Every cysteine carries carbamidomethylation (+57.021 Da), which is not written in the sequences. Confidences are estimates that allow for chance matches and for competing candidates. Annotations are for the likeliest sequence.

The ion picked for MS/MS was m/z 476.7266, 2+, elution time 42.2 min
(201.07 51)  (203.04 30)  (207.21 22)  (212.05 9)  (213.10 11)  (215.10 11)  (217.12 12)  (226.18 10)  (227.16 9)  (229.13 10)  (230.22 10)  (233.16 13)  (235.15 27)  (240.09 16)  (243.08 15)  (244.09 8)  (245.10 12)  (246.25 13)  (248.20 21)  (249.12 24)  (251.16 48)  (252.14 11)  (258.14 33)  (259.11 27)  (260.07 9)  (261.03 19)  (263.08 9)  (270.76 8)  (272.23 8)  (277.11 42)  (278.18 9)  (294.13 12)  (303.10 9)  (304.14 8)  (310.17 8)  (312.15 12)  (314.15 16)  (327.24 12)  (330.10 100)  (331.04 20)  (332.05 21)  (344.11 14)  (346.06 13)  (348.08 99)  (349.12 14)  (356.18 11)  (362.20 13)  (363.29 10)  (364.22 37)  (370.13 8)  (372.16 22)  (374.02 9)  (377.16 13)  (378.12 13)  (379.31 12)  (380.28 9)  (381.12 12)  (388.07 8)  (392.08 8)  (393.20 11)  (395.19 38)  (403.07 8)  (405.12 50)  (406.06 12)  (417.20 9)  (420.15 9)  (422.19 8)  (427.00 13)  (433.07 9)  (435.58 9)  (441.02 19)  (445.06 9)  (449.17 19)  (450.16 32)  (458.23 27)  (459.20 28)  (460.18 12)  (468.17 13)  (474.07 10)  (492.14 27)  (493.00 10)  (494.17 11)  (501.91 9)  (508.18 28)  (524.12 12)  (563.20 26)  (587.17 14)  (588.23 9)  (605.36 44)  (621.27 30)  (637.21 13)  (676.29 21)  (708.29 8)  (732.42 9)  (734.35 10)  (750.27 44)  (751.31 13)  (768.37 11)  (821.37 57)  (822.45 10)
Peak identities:
y(2) +TM 251.16
b(2) +LS 201.07
b(3)-H2O or y(3)-H2O 330.10
y(3) or b(3) 348.08
b(4)-H2O or y(4)-NH3 459.20
y(5) or b(5) 605.36
Matches:
  LSFEQPTM: very high
Modified residues: none; Mass error: +1.6 ppm; Intensity explained: 20%; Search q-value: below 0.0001; Source protein: Ribosome biogenesis GTPase A (rbgA, O31743); Species: Bacillus subtilis; Order not fixed by the main ion series: L1-S2, F3-P6, T7-M8

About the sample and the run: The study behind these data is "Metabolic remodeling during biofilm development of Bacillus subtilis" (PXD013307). Biological source: Bacillus subtilis subsp. subtilis NCIB 3610 = ATCC 6051 = DSM 10. Conditions of this sample: strain: NCIB 3610; material: pellicle biofilm cells; time: 28 h. Proteolysis was carried out with trypsin. Note that fragmentation was by HCD. Fragments were measured at unit resolution, so match them within 0.5 m/z.